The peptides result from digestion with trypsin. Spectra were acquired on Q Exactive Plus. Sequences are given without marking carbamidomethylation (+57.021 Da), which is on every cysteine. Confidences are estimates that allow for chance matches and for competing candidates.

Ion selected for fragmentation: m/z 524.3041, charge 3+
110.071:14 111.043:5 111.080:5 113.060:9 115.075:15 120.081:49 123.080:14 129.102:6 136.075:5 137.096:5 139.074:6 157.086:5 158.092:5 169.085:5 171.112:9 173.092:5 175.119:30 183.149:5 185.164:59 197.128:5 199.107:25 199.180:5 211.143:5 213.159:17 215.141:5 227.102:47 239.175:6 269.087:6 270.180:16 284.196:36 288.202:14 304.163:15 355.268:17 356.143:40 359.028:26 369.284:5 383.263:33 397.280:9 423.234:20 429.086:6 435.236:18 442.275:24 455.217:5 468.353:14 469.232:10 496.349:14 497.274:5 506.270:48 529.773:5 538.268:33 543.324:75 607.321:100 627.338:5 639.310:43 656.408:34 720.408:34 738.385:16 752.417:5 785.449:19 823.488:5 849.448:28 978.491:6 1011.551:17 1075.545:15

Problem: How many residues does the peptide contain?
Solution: The peptide has 14 residues.

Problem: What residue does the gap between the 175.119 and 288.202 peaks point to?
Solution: Gap of 113.083 observed, consistent with residue mass 113.084 for leucine or isoleucine (L/I).

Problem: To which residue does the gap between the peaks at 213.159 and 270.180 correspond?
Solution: The gap equals 57.021 and corresponds to glycine (G), which has a residue mass of 57.021.

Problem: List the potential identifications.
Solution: VLGLLPEEITAM(ox)LR
Probability: 90%
Close rivals: none found

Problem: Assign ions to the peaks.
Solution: y1-17 158.092 | int(LG) 171.112 | int(TA) 173.092 | y1 175.119 | int(LP-28) 183.149 | a2 185.164 | int(PE-28) 199.107 | int(LP) 211.143 | b2 213.159 | int(PE) 227.102 | b3 270.180 | int(LGL) 284.196 | y2 288.202 | y5(2+) 304.163 | a4 355.268 | int(PEE) 356.143 | b4 383.263 | int(LGLL) 397.280 | y3 435.236 | y4-64 442.275 | a5 468.353 | b5 496.349 | y4 506.270 | y9(2+) 538.268 | y5-64 543.324 | y5 607.321 | y6-64 656.408 | y6 720.408 | y7-64 785.449 | y7 849.448 | y8 978.491 | y9 1075.545

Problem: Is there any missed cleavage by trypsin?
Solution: There are none.